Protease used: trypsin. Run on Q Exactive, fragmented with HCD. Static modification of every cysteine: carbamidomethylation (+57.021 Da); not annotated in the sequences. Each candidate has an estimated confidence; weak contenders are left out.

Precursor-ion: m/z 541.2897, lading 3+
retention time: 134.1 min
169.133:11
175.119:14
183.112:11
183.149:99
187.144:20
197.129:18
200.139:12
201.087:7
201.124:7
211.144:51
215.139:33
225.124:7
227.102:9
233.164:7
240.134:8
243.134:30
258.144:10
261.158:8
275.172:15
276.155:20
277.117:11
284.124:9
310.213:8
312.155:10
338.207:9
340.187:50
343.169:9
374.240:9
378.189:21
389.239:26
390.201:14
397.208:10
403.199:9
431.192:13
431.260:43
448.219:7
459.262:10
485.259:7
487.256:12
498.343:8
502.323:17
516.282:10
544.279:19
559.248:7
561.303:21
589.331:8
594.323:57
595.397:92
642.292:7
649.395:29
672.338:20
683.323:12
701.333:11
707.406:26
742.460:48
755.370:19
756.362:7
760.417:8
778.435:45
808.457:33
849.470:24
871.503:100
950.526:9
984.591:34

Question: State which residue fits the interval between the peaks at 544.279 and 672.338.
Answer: For a gap of 128.059, the match is glutamine (Q), with residue mass 128.059.

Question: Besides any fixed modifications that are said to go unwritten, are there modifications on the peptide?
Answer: No modification to report.

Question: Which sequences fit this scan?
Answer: LPEGFQTAEFLLEK (confidence 99%)

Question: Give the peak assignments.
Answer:
  183.149 a2
  211.144 b2
  340.187 b3
  778.435 y6
  649.395 y5
  389.239 y3
  849.470 y7
  276.155 y2
  672.338 b6
  544.279 b5
  755.370 b7-H2O
  502.323 y4
  390.201 internal EFL
  431.192 internal PEGF
  258.144 y2-H2O
  397.208 b4
  516.282 a5
  950.526 y8
  284.124 internal PEG
  760.417 y6-H2O
  756.362 b7-NH3
  448.219 internal FQTA
  559.248 internal PEGFQ

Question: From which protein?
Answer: Acetyl-coenzyme A carboxylase carboxyl transferase subunit beta (accD, O66754), residues 235 to 248.

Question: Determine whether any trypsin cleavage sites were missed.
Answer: Zero missed sites.